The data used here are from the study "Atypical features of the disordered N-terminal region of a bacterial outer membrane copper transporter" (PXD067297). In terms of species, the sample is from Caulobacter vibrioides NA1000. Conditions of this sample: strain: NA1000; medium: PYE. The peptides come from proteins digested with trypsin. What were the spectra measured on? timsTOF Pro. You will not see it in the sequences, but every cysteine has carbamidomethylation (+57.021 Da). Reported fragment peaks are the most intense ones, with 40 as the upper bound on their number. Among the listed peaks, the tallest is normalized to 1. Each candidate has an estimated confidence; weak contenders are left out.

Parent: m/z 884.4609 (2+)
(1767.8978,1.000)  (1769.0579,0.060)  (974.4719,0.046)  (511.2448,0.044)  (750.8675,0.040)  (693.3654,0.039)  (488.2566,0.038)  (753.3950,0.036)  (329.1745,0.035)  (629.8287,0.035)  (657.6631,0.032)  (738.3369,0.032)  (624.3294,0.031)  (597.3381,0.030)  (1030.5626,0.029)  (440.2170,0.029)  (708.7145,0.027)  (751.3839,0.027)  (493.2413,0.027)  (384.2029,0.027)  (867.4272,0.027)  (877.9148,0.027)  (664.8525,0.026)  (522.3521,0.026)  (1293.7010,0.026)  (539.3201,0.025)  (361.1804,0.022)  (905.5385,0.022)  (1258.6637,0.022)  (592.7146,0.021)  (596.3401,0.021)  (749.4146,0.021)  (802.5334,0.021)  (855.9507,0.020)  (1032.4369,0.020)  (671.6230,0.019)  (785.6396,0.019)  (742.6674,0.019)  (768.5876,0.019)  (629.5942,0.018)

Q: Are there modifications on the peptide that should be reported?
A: No, none.

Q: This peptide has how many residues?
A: 17 residues in total.

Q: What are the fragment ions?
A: 361.1804: y3+, 440.2170: b5+, 493.2413: b6-H2O+, 511.2448: b6+, 596.3401: a7+, 624.3294: b7+, 664.8525: y12++, 693.3654: y13++, 738.3369: y6+, 750.8675: y14++, 855.9507: y16++, 974.4719: y8+, 1030.5626: b11+, 1767.8978: p+

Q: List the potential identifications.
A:
* GPIDGAILGHVVYDDAR 90%

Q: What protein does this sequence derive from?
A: aldehyde dehydrogenase (NAD(+)) (CCNA_01274, A0A0H3C7Q9), residues 34 to 50.

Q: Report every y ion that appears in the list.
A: y3, y6, y8, y12, y13, y14 and y16.